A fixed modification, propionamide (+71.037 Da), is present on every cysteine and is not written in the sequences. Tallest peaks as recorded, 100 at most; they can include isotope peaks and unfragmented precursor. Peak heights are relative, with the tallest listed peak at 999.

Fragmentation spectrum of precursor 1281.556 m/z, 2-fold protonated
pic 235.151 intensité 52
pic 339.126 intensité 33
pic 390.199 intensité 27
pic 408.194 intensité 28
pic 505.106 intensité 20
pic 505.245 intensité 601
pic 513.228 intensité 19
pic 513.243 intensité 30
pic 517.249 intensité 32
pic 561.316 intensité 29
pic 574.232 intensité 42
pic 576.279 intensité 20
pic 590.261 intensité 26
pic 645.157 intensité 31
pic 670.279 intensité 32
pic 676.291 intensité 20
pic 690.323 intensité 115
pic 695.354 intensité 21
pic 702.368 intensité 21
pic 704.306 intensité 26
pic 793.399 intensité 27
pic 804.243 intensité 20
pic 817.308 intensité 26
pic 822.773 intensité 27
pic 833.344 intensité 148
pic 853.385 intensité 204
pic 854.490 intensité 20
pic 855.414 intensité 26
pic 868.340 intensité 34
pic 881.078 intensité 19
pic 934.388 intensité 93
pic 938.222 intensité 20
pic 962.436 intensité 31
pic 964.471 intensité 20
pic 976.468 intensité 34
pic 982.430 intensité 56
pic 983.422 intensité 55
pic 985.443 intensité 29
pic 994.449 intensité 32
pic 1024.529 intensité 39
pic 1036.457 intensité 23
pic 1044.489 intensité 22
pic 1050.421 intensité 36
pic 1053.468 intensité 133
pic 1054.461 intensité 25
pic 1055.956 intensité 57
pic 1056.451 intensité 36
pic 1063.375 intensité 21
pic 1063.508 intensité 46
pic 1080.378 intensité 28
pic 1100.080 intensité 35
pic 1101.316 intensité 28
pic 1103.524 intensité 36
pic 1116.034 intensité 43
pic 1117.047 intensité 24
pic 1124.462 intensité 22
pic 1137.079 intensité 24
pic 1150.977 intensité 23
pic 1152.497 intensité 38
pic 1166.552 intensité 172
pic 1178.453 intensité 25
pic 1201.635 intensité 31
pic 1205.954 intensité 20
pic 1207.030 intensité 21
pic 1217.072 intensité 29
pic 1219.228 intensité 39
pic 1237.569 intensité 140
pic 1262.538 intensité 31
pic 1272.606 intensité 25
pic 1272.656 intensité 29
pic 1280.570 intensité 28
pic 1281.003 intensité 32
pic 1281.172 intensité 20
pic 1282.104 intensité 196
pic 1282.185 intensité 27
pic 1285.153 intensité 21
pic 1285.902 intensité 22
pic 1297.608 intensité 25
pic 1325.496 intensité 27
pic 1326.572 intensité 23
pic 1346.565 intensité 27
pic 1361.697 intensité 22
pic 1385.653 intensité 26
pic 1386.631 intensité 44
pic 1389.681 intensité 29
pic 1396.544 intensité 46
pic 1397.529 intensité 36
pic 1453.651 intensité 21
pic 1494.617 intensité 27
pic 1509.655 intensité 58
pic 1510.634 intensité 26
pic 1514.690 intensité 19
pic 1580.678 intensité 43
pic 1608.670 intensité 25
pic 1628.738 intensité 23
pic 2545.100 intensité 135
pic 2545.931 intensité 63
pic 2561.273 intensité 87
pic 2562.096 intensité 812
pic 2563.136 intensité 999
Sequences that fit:
1) VYDYYETDEFAIAEYNAPCSK (prob. 0.99)
Modified residues: only the fixed ones | Theoretical neutral mass: 2561.0944 Da | Bond coverage: 13 of 20 | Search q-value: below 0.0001 | Neutral mass: 2561.097 Da | Residues the ladder does not order: V1-Y5, D8-E9, C19-K21
Peak identities: 408.194 -> y3, 505.245 -> y4, 576.279 -> y5, 690.323 -> y6, 704.306 -> b5, 833.344 -> b6, 853.385 -> y7, 934.388 -> b7, 982.430 -> y8, 1036.457 -> y9-17, 1053.468 -> y9, 1166.552 -> y10, 1178.453 -> b9, 1237.569 -> y11, 1325.496 -> b10, 1396.544 -> b11, 1509.655 -> b12, 1580.678 -> b13, 1628.738 -> y14, 2562.096 -> precursor

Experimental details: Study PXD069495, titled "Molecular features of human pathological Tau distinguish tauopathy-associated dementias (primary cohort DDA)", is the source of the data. Source species: Homo sapiens. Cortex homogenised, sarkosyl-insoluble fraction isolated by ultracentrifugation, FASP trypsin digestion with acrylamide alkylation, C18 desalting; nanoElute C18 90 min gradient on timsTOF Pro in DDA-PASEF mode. The sample: material: cerebral cortex; clinical group: Alzheimer disease; extract: sarkosyl-insoluble fraction. Proteins were digested with trypsin. Spectra were acquired on timsTOF Pro.